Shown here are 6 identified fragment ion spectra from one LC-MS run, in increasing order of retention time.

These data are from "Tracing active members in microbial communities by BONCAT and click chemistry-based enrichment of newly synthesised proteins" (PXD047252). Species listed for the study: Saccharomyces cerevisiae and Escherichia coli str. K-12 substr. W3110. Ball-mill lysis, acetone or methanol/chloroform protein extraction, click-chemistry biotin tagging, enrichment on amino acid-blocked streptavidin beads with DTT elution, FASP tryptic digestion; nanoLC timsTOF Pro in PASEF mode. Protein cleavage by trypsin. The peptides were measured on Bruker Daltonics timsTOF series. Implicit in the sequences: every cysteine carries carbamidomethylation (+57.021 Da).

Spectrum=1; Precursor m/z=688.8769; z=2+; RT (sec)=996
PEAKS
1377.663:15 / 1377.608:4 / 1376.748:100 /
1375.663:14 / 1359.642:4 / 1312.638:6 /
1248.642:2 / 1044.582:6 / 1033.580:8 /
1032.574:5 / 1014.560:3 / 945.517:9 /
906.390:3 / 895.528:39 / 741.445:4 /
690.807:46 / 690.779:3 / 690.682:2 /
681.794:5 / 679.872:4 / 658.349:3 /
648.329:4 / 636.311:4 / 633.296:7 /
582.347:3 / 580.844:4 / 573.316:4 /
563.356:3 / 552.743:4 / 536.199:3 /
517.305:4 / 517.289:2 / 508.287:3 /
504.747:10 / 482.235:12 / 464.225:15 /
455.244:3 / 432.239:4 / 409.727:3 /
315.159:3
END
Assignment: SEKHPGPLVVEGK
Match probability: 99%
Modified residues: none
Molecular formula: C61H101N17O19
Calculated mass: 1375.7460 Da
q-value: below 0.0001
From protein: Sulfite reductase [NADPH] hemoprotein beta-component (cysI, Q8X7U2)
Order taken from the database: S1-E2, P5-G6, P7-V9, E11-K13
Explained peaks:
- 432.239: y4
- 464.225: b4-H2O
- 482.235: b4
- 508.287: y10-NH3²⁺
- 563.356: int(PGPLVV)
- 580.844: y11²⁺
- 636.311: b6
- 679.872: p-H2O²⁺
- 741.445: y7
- 895.528: y9
- 945.517: b9
- 1014.560: y10-H2O
- 1032.574: y10
- 1044.582: b10
- 1376.748: p

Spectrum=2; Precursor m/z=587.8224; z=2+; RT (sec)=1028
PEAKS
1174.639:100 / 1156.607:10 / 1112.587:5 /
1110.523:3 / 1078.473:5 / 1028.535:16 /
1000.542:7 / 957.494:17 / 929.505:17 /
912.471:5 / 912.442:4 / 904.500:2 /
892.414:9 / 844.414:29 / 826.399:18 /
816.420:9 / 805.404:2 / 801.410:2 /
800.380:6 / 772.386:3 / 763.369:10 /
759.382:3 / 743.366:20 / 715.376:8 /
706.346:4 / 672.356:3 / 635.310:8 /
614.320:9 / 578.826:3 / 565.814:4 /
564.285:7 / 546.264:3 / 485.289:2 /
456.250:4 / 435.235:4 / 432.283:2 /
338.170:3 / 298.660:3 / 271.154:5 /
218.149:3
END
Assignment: NRITEETLAK
Match probability: 99%
Modified residues: none
Molecular formula: C49H87N15O18
Calculated mass: 1173.6354 Da
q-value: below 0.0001
From protein: Glucose-6-phosphate isomerase (pgi, P0A6T2)
Order taken from the database: N1-R2, I3-T4
Explained peaks:
- 218.149: y2
- 271.154: b2
- 298.660: b5-H2O²⁺
- 432.283: y4
- 485.289: b4
- 578.826: p-H2O²⁺
- 614.320: b5
- 672.356: y6-H2O
- 715.376: a6
- 743.366: b6
- 816.420: a7
- 826.399: b7-H2O
- 844.414: b7
- 904.500: y8
- 929.505: a8
- 957.494: b8
- 1000.542: a9
- 1028.535: b9
- 1174.639: p

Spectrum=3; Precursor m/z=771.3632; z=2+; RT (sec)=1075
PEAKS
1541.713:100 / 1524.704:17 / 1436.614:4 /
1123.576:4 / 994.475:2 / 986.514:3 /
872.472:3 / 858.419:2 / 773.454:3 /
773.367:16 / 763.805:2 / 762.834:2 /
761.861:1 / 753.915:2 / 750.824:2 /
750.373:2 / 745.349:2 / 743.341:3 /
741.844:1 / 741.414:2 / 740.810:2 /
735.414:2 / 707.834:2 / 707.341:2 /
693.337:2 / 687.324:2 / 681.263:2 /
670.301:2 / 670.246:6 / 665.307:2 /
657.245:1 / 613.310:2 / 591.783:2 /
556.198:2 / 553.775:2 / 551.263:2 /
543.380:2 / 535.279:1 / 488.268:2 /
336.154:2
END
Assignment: SDDTHNHSVLFNR
Match probability: 90%
Modified residues: none
Molecular formula: C64H96N22O23
Calculated mass: 1540.7019 Da
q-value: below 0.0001
From protein: Xaa-Pro aminopeptidase (pepP, P15034)
Order taken from the database: S1-T4, S8-R13
Explained peaks:
- 553.775: y9-NH3²⁺
- 556.198: b5
- 670.246: b6
- 735.414: y6
- 872.472: y7
- 986.514: y8
- 1123.576: y9
- 1541.713: p

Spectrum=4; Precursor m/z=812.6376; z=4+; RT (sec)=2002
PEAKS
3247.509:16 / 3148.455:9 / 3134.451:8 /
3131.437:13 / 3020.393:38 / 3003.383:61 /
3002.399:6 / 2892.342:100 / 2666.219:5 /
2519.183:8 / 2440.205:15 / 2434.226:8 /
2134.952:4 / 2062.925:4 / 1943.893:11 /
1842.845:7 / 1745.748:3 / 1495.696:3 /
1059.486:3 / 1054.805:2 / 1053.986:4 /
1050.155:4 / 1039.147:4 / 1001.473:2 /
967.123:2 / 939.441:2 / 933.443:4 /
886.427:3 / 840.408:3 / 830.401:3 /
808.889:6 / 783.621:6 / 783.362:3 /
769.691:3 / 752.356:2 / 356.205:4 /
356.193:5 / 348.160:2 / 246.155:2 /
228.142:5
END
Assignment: VQQPEFAAAKDGYTFVSHQQEVGTGYFDK
Match probability: 90%
Modified residues: none
Molecular formula: C147H211N37O47
Calculated mass: 3246.5258 Da
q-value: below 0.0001
From protein: Isocitrate lyase (aceA, P0A9G6)
Order taken from the database: P4-E5, A7-D11, G12-Y13, T14-V16, S17-E21, V22-K29
Explained peaks:
- 356.193: b3
- 783.362: b7-NH3
- 840.408: y23³⁺
- 886.427: y8
- 1050.155: y28³⁺
- 1495.696: y13
- 1842.845: y16
- 2062.925: y18
- 2519.183: y23
- 2666.219: y24
- 2892.342: y26
- 3002.399: y27-H2O
- 3003.383: y27-NH3
- 3020.393: y27
- 3131.437: y28-NH3
- 3148.455: y28
- 3247.509: p

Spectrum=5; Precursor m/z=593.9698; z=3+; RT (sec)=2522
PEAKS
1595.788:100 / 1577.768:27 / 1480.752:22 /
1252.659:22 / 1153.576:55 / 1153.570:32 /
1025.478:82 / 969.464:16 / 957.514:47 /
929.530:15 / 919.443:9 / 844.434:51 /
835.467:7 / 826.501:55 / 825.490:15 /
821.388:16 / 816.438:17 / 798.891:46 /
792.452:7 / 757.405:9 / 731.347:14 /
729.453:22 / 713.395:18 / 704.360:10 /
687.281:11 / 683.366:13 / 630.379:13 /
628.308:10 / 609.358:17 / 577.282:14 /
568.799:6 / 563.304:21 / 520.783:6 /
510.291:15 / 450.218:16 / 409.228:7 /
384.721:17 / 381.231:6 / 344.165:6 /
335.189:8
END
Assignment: AIDDLVKGFEELDTSK
Match probability: 99%
Modified residues: none
Molecular formula: C78H126N18O29
Calculated mass: 1778.8938 Da
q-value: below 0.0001
From protein: 2-dehydro-3-deoxyphosphooctonate aldolase (kdsA, Q8XDE7)
Order taken from the database: A1-I2, L5-V6, G8-F9, T14-K16
Explained peaks:
- 335.189: y3
- 450.218: y4
- 563.304: y5
- 577.282: y10²⁺
- 683.366: y12²⁺
- 821.388: y7
- 1025.478: y9
- 1153.576: y10
- 1480.752: y13
- 1577.768: y14-H2O
- 1595.788: y14

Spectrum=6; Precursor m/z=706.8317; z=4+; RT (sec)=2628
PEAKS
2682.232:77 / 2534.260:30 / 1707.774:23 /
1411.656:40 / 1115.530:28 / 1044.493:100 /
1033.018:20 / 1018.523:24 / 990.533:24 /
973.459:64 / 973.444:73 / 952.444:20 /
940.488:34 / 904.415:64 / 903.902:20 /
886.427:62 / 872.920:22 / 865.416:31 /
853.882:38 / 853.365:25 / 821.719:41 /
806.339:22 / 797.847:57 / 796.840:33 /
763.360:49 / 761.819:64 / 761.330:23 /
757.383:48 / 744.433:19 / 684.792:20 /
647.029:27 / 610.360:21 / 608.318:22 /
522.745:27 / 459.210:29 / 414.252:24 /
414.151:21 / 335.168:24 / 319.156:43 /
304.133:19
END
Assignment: AAGYELGKDITLAMDCAASEFYKDGK
Match probability: 90%
Modified residues: only the fixed ones
Molecular formula: C123H190N30O42S2
Calculated mass: 2823.3095 Da
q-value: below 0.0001
From protein: Enolase (eno, P0A6Q1)
Order taken from the database: G3-I10, M14-C16, F21-K23, D24-K26
Explained peaks:
- 319.156: y3
- 522.745: y9²⁺
- 608.318: b12-NH3²⁺
- 757.383: y6
- 761.330: y13²⁺
- 796.840: y14²⁺
- 853.365: y15²⁺
- 886.427: y7
- 903.902: y16²⁺
- 973.459: y8
- 1018.523: b10
- 1044.493: y9
- 1115.530: y10
- 2682.232: y24